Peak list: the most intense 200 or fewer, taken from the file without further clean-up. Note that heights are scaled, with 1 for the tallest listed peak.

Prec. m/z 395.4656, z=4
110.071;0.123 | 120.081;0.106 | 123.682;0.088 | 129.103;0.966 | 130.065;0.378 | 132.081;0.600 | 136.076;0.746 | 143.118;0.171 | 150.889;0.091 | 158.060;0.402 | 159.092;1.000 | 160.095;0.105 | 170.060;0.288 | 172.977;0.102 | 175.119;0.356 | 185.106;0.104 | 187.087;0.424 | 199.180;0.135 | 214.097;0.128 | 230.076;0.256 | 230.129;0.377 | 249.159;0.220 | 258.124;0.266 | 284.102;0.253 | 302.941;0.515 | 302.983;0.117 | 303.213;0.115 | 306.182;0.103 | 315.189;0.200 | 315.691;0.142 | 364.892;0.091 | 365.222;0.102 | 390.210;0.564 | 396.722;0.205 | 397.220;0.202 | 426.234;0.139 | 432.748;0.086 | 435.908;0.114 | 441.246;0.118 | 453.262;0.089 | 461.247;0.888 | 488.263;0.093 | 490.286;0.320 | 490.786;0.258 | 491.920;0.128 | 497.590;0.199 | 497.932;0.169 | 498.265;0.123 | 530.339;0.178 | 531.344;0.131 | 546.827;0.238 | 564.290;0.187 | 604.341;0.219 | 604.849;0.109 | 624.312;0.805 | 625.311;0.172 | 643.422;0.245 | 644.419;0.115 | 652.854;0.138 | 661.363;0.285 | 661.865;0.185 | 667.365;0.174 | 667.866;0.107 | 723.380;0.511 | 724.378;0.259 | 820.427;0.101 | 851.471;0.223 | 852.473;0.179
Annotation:
175.12 y1 +R
390.21 y3 +SQ
461.25 y4 +A
624.31 y5 +Y
723.38 y6 +V
851.47 y7 +K
426.23 y7++
490.29 y8++ +K
546.83 y9++ +I
364.89 y9+++
604.34 y10++ +D
661.36 y11++ +N
441.25 y11+++
258.12 b2 +AW
652.85 y11-NH3++
230.13 a2
230.08 ND internal
136.08 Y immonium
159.09 W immonium
160.10 W immonium isotope
490.79 y8++ isotope
625.31 y5 isotope
661.87 y11++ isotope
724.38 y6 isotope
852.47 y7 isotope
ID: AWNDIKKVYASQR
ID confidence: 0.99
Other contenders: none
Mods: none
Elemental formula: C71H111N21O20
Theoretical neutral mass: 1577.8314 Da
Mass error: +1.2 ppm
Backbone bonds with an ion: 10 of 12
From protein: Large ribosomal subunit protein uL4 (RPL4, P36578)

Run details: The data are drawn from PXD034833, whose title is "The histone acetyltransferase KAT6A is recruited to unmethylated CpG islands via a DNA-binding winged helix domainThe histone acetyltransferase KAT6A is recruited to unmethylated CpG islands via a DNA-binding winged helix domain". The biological material was derived from Homo sapiens. Affinity purification–mass spectrometry to identify interaction partners of the histone acetyltransferase KAT6A. FLAG-HA-tagged wild-type KAT6A, a winged helix WH1 KQ-AA DNA-binding mutant and a FLAG-HA-GFP control were stably expressed in HEK293 cells and immunoprecipitated, in biological triplicates. Sample conditions: strain: HEK293; material: cells; extract: FLAG immunoprecipitation. Cleavage enzyme: trypsin. Fragmentation: HCD; instrument: Q Exactive HF.